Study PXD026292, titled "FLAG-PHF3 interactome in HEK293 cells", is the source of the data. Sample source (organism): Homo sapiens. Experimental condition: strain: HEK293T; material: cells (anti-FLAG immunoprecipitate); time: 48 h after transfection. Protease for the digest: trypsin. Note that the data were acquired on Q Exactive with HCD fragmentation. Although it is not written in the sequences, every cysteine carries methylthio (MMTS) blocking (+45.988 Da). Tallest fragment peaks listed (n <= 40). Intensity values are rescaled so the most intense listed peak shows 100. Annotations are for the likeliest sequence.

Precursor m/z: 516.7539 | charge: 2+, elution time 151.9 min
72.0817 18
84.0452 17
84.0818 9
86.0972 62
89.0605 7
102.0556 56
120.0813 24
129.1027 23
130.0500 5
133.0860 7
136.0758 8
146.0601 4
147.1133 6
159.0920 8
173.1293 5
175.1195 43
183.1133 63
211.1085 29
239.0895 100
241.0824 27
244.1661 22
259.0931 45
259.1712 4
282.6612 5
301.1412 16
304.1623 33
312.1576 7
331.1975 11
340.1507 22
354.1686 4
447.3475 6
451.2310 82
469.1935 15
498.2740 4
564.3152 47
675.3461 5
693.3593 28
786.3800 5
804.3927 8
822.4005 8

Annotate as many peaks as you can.
175.1195 [y1+ +R], 304.1623 [y2+ +E], 451.2310 [y3+ +F], 564.3152 [y4+ +L], 282.6612 [y4++], 693.3593 [y5+ +E], 822.4005 [y6+ +E], 211.1085 [b2+ +[-17.0265]-QV], 340.1507 [b3+ +E], 469.1935 [b4+ +E], 675.3461 [y5-H2O+], 804.3927 [y6-H2O+], 84.0452 [a1+], 183.1133 [a2+], 312.1576 [a3+], 241.0824 [int(EE-H2O)], 259.0931 [int(EE)], 72.0817 [V immonium], 86.0972 [L/I immonium], 102.0556 [E immonium], 120.0813 [F immonium]

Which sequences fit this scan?
1. [-17.0265]-QVEELFER (prob. 99%)

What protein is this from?
General transcription factor II-I (GTF2I, P78347), residues 364 to 371.

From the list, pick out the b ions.
b2, b3 and b4.

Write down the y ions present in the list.
y1, y2, y3, y4, y5 and y6.